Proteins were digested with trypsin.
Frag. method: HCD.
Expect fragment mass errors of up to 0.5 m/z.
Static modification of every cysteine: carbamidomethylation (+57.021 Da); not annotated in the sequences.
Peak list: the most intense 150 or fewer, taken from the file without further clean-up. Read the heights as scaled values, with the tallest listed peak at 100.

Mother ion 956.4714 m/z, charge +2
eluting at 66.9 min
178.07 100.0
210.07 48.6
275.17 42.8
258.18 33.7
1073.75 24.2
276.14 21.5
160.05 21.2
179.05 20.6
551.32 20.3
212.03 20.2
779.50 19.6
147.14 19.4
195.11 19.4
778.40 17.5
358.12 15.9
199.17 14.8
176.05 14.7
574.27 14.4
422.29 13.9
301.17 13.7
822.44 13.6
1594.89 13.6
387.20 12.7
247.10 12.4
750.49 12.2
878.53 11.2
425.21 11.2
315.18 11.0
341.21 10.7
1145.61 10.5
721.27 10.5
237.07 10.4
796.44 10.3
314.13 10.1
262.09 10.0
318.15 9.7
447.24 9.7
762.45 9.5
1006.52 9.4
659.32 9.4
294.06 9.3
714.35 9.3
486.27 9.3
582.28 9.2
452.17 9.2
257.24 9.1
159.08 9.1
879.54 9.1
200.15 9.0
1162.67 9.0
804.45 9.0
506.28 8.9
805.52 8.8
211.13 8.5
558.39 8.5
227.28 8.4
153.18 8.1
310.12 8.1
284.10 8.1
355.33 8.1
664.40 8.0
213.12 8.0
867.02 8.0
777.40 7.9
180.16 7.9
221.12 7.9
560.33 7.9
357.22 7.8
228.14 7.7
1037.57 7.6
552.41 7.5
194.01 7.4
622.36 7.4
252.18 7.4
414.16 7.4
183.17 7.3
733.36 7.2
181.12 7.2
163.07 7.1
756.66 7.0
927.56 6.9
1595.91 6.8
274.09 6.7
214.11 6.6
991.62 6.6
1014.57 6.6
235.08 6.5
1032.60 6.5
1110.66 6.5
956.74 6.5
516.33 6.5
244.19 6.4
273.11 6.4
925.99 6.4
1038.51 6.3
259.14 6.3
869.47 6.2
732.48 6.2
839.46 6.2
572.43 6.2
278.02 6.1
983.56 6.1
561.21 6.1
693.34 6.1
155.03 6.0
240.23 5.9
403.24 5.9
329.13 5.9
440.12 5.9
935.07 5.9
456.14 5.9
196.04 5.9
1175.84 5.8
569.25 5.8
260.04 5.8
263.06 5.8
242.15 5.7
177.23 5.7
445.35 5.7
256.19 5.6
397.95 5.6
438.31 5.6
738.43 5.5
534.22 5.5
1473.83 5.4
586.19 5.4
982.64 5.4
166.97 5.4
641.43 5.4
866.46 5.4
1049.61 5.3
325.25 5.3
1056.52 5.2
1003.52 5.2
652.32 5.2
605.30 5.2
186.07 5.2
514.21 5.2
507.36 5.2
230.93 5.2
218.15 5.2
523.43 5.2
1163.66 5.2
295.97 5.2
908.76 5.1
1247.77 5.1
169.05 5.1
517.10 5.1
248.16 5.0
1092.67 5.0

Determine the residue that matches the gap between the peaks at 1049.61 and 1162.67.
Taking the difference yields 113.06, in agreement with leucine or isoleucine (L/I), residue mass 113.08.

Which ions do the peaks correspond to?
147.14 y1, 275.17 y2, 422.29 y3, 551.32 y4, 622.36 y5, 750.49 y6, 1073.75 y9, 1594.89 y14, 866.46 y15++, 181.12 b1, 318.15 b2, 738.43 b6, 839.46 b7, 1049.61 b9, 1162.67 b10, 257.24 y2-H2O, 258.18 y2-NH3, 605.30 y5-NH3, 732.48 y6-H2O, 733.36 y6-NH3, 357.22 b3-H2O, 153.18 a1, 552.41 y4 M+1, 1163.66 b10 M+1, 1595.91 y14 M+1

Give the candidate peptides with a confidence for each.
(carb)-HHGSEFTPLLQAEFQK
Certainty: high, 85%
Other candidates: -

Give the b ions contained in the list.
b1, b2, b6, b7, b9 and b10.

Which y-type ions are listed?
y1, y2, y3, y4, y5, y6, y9, y14 and y15.

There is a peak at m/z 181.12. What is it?
The peak at m/z 181.12 is b1: the first residue (H), charge 1+.

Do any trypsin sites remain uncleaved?
The peptide contains none.